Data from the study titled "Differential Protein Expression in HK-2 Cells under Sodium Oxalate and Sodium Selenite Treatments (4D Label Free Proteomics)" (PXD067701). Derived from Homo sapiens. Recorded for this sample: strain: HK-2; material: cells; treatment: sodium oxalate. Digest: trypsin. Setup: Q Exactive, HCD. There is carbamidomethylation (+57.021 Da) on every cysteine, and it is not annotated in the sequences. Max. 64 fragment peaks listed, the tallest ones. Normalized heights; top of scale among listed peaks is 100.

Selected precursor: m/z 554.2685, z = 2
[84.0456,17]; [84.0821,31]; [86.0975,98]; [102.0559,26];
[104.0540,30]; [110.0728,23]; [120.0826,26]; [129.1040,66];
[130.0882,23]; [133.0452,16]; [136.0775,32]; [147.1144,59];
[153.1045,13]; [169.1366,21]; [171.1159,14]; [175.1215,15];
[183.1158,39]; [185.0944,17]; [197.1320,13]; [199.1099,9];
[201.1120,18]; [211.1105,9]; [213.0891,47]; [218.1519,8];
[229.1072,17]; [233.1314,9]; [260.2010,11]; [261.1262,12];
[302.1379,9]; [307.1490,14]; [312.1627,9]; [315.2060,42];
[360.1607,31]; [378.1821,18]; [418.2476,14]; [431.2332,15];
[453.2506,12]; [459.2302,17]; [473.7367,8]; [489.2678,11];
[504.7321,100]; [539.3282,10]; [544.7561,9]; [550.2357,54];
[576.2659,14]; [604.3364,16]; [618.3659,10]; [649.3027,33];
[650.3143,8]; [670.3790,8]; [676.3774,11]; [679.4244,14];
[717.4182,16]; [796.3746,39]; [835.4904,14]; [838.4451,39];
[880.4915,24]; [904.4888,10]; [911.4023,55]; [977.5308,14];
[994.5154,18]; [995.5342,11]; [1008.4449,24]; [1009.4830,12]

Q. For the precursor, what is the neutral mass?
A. The neutral mass is 1106.522 Da, from (m/z − 1.00728) × 2.

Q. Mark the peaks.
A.
147.1144,y1 +K
307.1490,y2 +C
378.1821,y3 +A
550.2357,y5 +GD
649.3027,y6 +V
796.3746,y7 +F
911.4023,y8 +D
1008.4449,y9 +P
504.7321,y9^2
197.1320,b2 +VP
312.1627,b3 +D
459.2302,b4 +F
129.1040,y1-H2O
130.0882,y1-NH3
169.1366,a2
431.2332,a4
360.1607,int(PDF)
84.0821,Imm-K-NH3
120.0826,Imm-F
133.0452,Imm-C(cam)

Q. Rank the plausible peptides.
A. VPDFVGDACK
Estimated confidence: secure

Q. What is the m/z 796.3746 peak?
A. m/z 796.3746 is y7: the last 7 residues (FVGDACK), charge 1+.

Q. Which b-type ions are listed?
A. b2, b3 and b4.